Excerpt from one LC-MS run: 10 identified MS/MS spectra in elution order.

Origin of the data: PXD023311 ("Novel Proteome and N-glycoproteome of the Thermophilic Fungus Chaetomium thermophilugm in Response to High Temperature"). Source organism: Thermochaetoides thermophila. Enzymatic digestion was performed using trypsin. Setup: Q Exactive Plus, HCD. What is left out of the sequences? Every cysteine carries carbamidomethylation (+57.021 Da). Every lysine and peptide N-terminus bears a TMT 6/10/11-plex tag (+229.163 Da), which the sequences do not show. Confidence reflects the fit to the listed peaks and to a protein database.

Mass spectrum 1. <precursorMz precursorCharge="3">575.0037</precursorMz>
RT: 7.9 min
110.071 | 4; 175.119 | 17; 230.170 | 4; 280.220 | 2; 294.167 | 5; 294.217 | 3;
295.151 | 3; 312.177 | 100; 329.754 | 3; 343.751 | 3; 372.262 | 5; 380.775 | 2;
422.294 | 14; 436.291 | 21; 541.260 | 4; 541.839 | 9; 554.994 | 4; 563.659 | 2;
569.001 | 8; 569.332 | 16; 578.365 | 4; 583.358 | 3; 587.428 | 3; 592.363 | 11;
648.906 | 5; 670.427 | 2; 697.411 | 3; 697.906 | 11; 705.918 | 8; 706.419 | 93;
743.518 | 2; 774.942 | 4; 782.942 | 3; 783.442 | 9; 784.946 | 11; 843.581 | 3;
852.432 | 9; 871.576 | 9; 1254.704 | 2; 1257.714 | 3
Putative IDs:
#1 KVGQPNTIDHR [99%]
Calculated mass: 1721.9942 Da
Mass error: -2.9 ppm
Matched intensity: 84%
Bond coverage: 9 of 10
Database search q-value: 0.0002
Organism: Chaetomium thermophilum
Precursor neutral mass: 1721.989 Da
Annotated peaks:
y2: 312.18
b9²⁺: 706.42
b4²⁺: 436.29
y1: 175.12
prec-NH3³⁺: 569.33
b7²⁺: 592.36
b9-NH3²⁺: 697.91
b6²⁺: 541.84
b4: 871.58
y7: 852.43
prec-H2O³⁺: 569.00
y2-H2O: 294.17
b8²⁺: 648.91
b3²⁺: 372.26
int PNTID: 541.26
immonium H: 110.07
intact tag: 230.17
b10²⁺: 774.94
b1: 587.43
y2-NH3: 295.15
b1²⁺: 294.22
b2²⁺: 343.75
a4: 843.58
b7-H2O²⁺: 583.36
b9-H2O²⁺: 697.41
b3: 743.52

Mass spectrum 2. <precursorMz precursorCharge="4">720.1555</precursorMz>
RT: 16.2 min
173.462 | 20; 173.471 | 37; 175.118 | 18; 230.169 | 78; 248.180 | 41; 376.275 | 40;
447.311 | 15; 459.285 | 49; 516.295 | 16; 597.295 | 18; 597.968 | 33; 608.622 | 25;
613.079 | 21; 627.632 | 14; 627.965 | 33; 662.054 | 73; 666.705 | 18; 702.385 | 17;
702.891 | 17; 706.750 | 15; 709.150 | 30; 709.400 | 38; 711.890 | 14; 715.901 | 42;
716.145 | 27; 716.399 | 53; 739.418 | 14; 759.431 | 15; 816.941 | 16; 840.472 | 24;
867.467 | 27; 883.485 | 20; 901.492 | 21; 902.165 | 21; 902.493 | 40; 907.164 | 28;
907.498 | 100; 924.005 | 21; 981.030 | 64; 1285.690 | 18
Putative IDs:
#1 MQAKPNSSTTQTLIQEEKR [90%]
Calculated mass: 2876.5998 Da
Mass error: -2.4 ppm
Matched intensity: 32%
Bond coverage: 6 of 18
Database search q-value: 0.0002
Organism: Chaetomium thermophilum
Precursor neutral mass: 2876.593 Da
Annotated peaks:
intact tag: 230.17
y15²⁺: 981.03
b4²⁺: 459.29
prec-NH3⁴⁺: 715.90
b12²⁺: 867.47
y5-NH3: 901.49
b13²⁺: 924.01
b8-NH3: 1285.69
y1: 175.12
b9²⁺ 13C: 702.89
b9²⁺: 702.39
b11²⁺: 816.94

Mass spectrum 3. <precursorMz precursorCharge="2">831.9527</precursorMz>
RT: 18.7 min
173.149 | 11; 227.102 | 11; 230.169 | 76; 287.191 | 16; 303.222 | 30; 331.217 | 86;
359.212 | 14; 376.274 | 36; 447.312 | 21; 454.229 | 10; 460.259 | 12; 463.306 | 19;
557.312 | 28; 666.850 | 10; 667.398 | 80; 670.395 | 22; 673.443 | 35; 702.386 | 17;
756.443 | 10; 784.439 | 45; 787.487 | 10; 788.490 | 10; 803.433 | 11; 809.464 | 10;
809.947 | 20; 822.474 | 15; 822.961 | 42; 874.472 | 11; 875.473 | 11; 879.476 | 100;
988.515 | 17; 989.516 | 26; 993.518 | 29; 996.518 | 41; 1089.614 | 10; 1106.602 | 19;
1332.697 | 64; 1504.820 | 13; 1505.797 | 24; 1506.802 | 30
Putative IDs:
#1 TPELNPDGYAK [99%]
Calculated mass: 1661.9030 Da
Mass error: -7.3 ppm
Matched intensity: 65%
Bond coverage: 7 of 10
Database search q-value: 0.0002
Organism: Chaetomium thermophilum
Precursor neutral mass: 1661.891 Da
Annotated peaks:
y6: 879.48
b1: 331.22
y4: 667.40
intact tag: 230.17
y10: 1332.70
b5: 784.44
b7: 996.52
y1: 376.27
a1: 303.22
y7: 993.52
b3: 557.31
b4: 670.40
y2: 447.31
y8: 1106.60
int PE: 227.10
int PELN: 454.23
a5: 756.44
y10²⁺: 666.85
Another precursor seems to contribute: ETLETANPISK, 2+, precursor 830.98. Ions: b2 460.26, y2 463.31, y4 673.44, b4 702.39, y5 787.49, b5 803.43, b6 874.47, b7 988.52

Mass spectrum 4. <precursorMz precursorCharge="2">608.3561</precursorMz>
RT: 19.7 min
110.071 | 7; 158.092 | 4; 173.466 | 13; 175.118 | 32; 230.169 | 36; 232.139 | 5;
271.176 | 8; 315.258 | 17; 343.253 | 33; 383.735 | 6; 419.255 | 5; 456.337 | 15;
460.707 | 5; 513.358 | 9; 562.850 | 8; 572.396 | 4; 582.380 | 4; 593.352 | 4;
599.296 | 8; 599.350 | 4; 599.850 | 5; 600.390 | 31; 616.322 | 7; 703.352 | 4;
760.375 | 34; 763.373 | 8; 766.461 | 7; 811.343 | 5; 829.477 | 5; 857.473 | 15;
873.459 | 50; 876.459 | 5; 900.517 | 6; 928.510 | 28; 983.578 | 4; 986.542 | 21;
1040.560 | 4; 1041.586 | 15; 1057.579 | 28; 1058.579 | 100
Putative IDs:
#1 LIGSPCAIR [99%]
Calculated mass: 1214.7008 Da
Mass error: -2.6 ppm
Matched intensity: 61%
Bond coverage: 7 of 8
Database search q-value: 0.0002
Organism: Chaetomium thermophilum
Precursor neutral mass: 1214.698 Da
Annotated peaks:
y8: 873.46
intact tag: 230.17
y7: 760.38
b1: 343.25
y1: 175.12
b4: 600.39
b7: 928.51
a1: 315.26
b6: 857.47
b2: 456.34
b8: 1041.59
b3: 513.36
y5-NH3: 599.30
y2-NH3: 271.18
y5: 616.32
a7: 900.52
a6: 829.48
prec-H2O²⁺ 13C: 599.85
prec-H2O²⁺: 599.35
y1-NH3: 158.09
b4-H2O: 582.38
a4: 572.40
y6: 703.35

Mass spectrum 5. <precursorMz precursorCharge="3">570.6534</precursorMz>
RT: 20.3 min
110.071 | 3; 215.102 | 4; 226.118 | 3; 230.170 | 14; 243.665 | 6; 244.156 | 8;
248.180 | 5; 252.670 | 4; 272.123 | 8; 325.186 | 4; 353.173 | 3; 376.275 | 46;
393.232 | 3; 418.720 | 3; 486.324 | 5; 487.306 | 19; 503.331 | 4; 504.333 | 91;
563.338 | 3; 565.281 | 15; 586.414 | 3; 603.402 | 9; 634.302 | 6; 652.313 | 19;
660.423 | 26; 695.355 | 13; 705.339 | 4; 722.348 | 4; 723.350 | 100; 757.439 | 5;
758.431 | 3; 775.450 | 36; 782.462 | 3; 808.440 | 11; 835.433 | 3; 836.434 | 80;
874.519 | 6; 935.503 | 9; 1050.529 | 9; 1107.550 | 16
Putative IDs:
#1 YGDSALVDGVQK [99%]
Calculated mass: 1708.9401 Da
Mass error: -1.0 ppm
Matched intensity: 92%
Bond coverage: 10 of 11
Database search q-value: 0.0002
Organism: Chaetomium thermophilum
Precursor neutral mass: 1708.938 Da
Annotated peaks:
b5: 723.35
y2: 504.33
b6: 836.43
y1: 376.28
y5: 775.45
y4: 660.42
b4: 652.31
y2-NH3: 487.31
b9: 1107.55
b3: 565.28
intact tag: 230.17
a5: 695.36
a6: 808.44
y3: 603.40
b7: 935.50
b8: 1050.53
y2-NH3²⁺: 244.16
int VDG: 272.12
b4-H2O: 634.30
y6: 874.52
y2-H2O: 486.32
y5-H2O: 757.44
b5-H2O: 705.34
int VD: 215.10
y2²⁺: 252.67
b1: 393.23

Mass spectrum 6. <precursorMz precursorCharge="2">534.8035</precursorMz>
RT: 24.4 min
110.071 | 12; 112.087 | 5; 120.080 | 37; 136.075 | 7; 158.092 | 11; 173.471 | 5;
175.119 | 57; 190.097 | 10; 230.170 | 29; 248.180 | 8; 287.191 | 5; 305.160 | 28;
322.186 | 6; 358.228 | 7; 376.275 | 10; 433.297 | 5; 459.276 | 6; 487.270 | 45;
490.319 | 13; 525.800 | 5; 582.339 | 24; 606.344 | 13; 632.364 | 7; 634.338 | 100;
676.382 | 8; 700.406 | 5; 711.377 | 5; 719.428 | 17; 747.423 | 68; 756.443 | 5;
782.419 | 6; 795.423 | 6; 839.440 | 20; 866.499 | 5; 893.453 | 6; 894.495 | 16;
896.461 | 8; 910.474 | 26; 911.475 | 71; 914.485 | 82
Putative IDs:
#1 GAEFIFR [99%]
Calculated mass: 1067.5967 Da
Mass error: -3.9 ppm
Matched intensity: 61%
Bond coverage: 6 of 6
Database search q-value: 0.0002
Organism: Chaetomium thermophilum
Precursor neutral mass: 1067.592 Da
Annotated peaks:
b4: 634.34
b5: 747.42
y1: 175.12
b3: 487.27
immonium F: 120.08
intact tag: 230.17
y2-NH3: 305.16
y4: 582.34
a5: 719.43
b6: 894.50
a4: 606.34
y1-NH3: 158.09
b2: 358.23
y2: 322.19
y6: 782.42
a3: 459.28
a6: 866.50
prec-H2O²⁺: 525.80
immonium R-NH3: 112.09
b1: 287.19
y5: 711.38

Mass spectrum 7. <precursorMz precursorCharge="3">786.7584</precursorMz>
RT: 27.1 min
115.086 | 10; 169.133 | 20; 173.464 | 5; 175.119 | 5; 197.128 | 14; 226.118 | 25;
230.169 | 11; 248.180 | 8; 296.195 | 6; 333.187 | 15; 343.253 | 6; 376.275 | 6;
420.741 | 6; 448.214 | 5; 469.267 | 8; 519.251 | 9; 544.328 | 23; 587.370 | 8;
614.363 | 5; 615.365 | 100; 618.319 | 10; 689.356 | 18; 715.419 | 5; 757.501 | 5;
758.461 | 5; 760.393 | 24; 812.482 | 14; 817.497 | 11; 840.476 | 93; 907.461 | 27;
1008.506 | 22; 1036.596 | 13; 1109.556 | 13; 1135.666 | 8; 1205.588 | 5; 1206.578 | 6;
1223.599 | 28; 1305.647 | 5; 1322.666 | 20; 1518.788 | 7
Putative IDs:
#1 VGSAAPQPVVNTTFAAVADASR [99%]
Calculated mass: 2357.2542 Da
Mass error: -0.4 ppm
Matched intensity: 87%
Bond coverage: 15 of 21
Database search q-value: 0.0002
Organism: Chaetomium thermophilum
Precursor neutral mass: 2357.253 Da
Annotated peaks:
b5: 615.37
b7: 840.48
y12: 1223.60
y9: 907.46
int PQ: 226.12
y8: 760.39
b4: 544.33
y10: 1008.51
int PV-CO: 169.13
y13: 1322.67
y7: 689.36
y3: 333.19
int PV: 197.13
a7: 812.48
y11: 1109.56
b9: 1036.60
intact tag: 230.17
y6: 618.32
y5: 519.25
b10: 1135.67
a5: 587.37
y15: 1518.79
y12-NH3: 1206.58
int PVV: 296.20
y12-H2O: 1205.59
y1: 175.12
y4: 448.21
y13-NH3: 1305.65

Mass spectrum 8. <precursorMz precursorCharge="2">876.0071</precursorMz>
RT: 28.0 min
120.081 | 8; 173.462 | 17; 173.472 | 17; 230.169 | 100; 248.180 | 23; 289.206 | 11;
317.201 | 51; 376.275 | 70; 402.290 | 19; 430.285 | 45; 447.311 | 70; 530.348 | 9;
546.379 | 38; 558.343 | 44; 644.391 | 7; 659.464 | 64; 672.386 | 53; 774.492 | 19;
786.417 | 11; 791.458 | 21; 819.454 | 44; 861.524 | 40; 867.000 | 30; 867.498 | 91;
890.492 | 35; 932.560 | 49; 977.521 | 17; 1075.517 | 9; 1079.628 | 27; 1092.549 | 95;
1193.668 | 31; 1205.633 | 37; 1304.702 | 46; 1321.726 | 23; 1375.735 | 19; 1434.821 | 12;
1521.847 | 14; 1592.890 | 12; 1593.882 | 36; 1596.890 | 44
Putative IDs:
#1 SIQNFASDIVAK [99%]
Calculated mass: 1750.0031 Da
Mass error: -2.0 ppm
Matched intensity: 88%
Bond coverage: 11 of 11
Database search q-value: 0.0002
Organism: Chaetomium thermophilum
Precursor neutral mass: 1750.000 Da
Annotated peaks:
intact tag: 230.17
b8: 1092.55
prec-NH3²⁺: 867.50
y2: 447.31
y1: 376.28
y4: 659.46
b4: 672.39
b1: 317.20
y7: 932.56
b10: 1304.70
b2: 430.29
b5: 819.45
b3: 558.34
y6: 861.52
y3: 546.38
b9: 1205.63
b6: 890.49
y9: 1193.67
prec-H2O²⁺: 867.00
y8: 1079.63
y10: 1321.73
a5: 791.46
y5: 774.49
a2: 402.29
b11: 1375.74
b7: 977.52
y11: 1434.82
a1: 289.21
b8-NH3: 1075.52
a3: 530.35
immonium F: 120.08
a4: 644.39

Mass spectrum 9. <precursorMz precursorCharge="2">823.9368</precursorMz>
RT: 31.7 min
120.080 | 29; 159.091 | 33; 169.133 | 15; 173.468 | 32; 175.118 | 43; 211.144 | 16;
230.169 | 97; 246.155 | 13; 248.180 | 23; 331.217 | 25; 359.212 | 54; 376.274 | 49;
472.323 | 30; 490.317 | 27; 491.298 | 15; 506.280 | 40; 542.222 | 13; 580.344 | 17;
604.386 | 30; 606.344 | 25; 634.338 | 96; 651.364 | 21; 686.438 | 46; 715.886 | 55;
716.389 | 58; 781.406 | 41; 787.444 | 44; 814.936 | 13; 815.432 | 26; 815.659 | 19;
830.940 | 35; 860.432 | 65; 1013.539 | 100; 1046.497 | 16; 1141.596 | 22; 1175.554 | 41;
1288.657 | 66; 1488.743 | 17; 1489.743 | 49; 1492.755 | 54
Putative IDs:
#1 EFQPEWELLAR [99%]
Calculated mass: 1645.8667 Da
Mass error: -4.6 ppm
Matched intensity: 54%
Bond coverage: 7 of 10
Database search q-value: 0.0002
Organism: Chaetomium thermophilum
Precursor neutral mass: 1645.859 Da
Annotated peaks:
y8: 1013.54
intact tag: 230.17
b3: 634.34
b5: 860.43
b1: 359.21
y6: 787.44
y1: 175.12
b7: 1175.55
b2: 506.28
immonium W: 159.09
y4: 472.32
immonium F: 120.08
prec-NH3²⁺: 815.43
a1: 331.22
a3: 606.34
y9: 1141.60
y2: 246.16
prec-H2O²⁺: 814.94
int PEWE: 542.22

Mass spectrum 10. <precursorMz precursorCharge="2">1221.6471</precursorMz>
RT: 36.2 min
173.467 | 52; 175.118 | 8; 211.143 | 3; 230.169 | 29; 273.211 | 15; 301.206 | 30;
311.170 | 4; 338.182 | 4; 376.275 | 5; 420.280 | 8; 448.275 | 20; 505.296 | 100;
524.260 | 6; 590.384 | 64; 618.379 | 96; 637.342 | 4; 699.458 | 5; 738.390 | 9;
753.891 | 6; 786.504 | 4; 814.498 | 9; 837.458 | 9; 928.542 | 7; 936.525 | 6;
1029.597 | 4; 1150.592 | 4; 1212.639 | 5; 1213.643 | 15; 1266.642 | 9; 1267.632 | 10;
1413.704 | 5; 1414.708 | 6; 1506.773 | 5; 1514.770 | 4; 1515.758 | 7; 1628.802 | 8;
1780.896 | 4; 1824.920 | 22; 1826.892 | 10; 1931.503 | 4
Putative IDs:
#1 AFGIPVNTFSNEVVTLWYR [99%]
Calculated mass: 2441.2946 Da
Mass error: -6.1 ppm
Matched intensity: 81%
Bond coverage: 15 of 18
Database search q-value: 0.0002
Organism: Chaetomium thermophilum
Precursor neutral mass: 2441.280 Da
Annotated peaks:
b3: 505.30
b4: 618.38
a4: 590.38
b1: 301.21
intact tag: 230.17
y15: 1824.92
b2: 448.28
a1: 273.21
y10: 1266.64
y6: 837.46
y5: 738.39
b6: 814.50
a2: 420.28
y1: 175.12
y13: 1628.80
b7: 928.54
y3: 524.26
y11 13C: 1414.71
y7: 936.53
y11: 1413.70
prec-H2O²⁺: 1212.64
b12: 1506.77
b8: 1029.60
y4: 637.34
y12: 1514.77
a6: 786.50
y2: 338.18
int PVN: 311.17
int IP: 211.14